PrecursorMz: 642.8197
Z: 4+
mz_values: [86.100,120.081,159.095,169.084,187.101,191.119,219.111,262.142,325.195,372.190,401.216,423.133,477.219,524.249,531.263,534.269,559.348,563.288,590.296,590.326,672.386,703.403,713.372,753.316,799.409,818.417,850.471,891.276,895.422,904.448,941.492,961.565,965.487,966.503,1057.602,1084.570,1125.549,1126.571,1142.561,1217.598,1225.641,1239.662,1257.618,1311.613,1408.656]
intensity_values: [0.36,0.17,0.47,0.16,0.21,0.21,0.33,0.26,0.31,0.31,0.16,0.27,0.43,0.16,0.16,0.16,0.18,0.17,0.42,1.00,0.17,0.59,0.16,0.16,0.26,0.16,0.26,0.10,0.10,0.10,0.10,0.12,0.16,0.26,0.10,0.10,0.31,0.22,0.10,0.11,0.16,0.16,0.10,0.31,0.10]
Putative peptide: AFTVDSPVQQALWC[Carbamidomethyl]DFIISQDK
How sure: 90%
PTMs: carbamidomethylation on C14 | Matched intensity: 50% | Backbone bonds with an ion: 8 of 21 | Observed mass: 2567.250 Da | Order not fixed by the main ion series: A1-F2, T3-L12, I18-Q20, D21-K22
What each peak is:
120.08 F immonium
159.10 W immonium
191.12 a2
219.11 b2
262.14 y2
372.19 y3-H2O
401.22 b4-H2O
590.33 y5
703.40 y6
799.41 b8-H2O
850.47 y7
965.49 y8
1125.55 y9
1126.57 b11-H2O
1239.66 b12-H2O
1311.61 y10

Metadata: Taxonomy: Homo sapiens. Experimental condition: strain: 585A1 induced pluripotent stem cell line; material: cells. Proteins were digested with trypsin. The experiment used TripleTOF 5600 as its mass spectrometer.